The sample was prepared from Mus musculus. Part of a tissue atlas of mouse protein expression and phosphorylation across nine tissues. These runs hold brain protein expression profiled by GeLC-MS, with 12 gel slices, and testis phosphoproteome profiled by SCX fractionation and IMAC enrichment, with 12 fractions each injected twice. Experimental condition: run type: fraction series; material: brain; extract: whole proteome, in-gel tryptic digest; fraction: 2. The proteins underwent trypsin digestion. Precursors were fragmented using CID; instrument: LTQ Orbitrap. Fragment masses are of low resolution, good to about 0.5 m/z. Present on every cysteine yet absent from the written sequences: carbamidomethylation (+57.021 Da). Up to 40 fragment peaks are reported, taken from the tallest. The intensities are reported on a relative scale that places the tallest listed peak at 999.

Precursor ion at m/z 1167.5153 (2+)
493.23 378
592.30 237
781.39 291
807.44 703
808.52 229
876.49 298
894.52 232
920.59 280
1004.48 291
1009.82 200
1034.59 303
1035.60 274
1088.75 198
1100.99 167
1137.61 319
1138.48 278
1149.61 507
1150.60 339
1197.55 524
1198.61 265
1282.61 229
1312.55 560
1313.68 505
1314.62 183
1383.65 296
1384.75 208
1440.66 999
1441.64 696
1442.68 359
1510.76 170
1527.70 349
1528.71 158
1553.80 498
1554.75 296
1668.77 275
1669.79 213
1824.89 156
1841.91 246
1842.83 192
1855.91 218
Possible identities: no confident match